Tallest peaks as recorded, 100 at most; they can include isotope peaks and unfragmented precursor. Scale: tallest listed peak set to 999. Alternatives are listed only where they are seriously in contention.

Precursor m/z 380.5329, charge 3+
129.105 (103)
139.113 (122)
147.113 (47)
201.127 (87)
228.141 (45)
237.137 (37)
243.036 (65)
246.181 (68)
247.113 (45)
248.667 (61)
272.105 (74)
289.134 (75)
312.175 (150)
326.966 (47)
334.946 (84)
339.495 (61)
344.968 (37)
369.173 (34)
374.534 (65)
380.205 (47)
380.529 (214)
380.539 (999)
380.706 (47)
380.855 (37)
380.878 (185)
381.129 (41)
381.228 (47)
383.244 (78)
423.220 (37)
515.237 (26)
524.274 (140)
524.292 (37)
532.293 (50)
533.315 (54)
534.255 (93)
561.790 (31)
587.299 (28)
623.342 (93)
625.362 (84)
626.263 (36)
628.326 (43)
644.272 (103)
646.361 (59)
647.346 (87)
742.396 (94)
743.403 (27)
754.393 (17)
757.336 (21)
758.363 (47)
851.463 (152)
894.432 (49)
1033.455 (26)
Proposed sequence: C[Carbamidomethyl]KPEELHVK - secure, 99%
Bonds covered: 6 of 8; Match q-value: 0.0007; Protein: Beta-defensin 126 (DEFB126, A4H244); Organism: Pongo pygmaeus; Order not shown by the fragments: C1-K2, P3-E4
Annotated peaks:
851.463 y7
644.272 b5
625.362 y5
383.244 y3
289.134 b2
272.105 b2-NH3
246.181 y2
374.534 precursor-H2O+++
248.667 y4++
894.432 b7
147.113 y1
626.263 b5-H2O
515.237 b4

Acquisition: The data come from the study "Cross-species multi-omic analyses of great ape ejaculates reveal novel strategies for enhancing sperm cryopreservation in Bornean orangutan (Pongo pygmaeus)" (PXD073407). The study covers Pan troglodytes and Pongo pygmaeus. Experimental condition: material: seminal plasma. For digestion, trypsin was used. Which instrument? Orbitrap Fusion.